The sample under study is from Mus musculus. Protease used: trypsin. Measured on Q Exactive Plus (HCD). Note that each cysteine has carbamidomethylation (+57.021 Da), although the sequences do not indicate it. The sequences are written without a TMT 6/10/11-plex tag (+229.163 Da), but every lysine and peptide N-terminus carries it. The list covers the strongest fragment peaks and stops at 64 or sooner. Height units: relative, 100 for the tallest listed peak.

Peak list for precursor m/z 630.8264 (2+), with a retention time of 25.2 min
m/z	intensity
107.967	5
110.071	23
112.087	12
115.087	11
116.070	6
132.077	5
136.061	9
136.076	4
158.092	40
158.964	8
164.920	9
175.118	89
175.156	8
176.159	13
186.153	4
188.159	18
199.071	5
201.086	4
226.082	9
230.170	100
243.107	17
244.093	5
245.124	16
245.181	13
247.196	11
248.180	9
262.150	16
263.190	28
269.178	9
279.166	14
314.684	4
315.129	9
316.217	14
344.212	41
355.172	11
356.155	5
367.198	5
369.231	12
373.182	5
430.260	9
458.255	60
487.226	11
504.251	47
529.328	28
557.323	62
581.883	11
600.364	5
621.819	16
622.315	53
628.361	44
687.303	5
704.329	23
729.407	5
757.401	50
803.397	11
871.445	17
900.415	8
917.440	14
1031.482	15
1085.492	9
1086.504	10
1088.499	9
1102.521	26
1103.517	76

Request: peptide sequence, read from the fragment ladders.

The neutral mass calculated from the precursor m/z 630.8264 and charge 2+ is 1259.638 Da.

The y-ion series, read from the C-terminus, with a start of 19.018 (water plus a proton):
y1 175.118: +156.100 = R
y2 262.150: +87.032 = S
y4 504.251: +242.101 = tentatively N + Q, order unknown
y6 704.329: +200.078 = tentatively A + E, order unknown
y7 803.397: +99.068 = V
y8 917.440: +114.043 = N
MH+ minus the last y ion: 343.21 = N with the terminal +229.16

b-ion series, N-terminus onward, starting at 1.007 (a proton):
b1 344.212: +343.205 = N with the terminal +229.16
b2 458.255: +114.043 = N
b3 557.323: +99.068 = V
b4 628.361: +71.038 = A
b5 757.401: +129.040 = E
b6 871.445: +114.044 = N
The last b ion falls 371.19 short of MH+ minus water, which corresponds to a gap, left open

Joining the ladders at b 871.445 and y 262.150: 128.06 = Q

Result: NNVAENQSR, 1259.642 Da (calculated).

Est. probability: 0.99
Identified fragments:
112.087  imm R-NH3
158.092  y1-NH3
175.118  y1
201.086  int. AE
226.082  int. EN-H2O
230.170  cleaved tag
243.107  int. NQ
244.093  int. EN
245.124  y2-NH3
262.150  y2
315.129  int. AEN
316.217  a1
344.212  b1
373.182  y3-NH3
430.260  a2
458.255  b2
487.226  y4-NH3
504.251  y4
529.328  a3
557.323  b3
600.364  a4
621.819  p-H2O^2
622.315  p-NH3^2
628.361  b4
687.303  y6-NH3
704.329  y6
729.407  a5
757.401  b5
803.397  y7
871.445  b6
900.415  y8-NH3
917.440  y8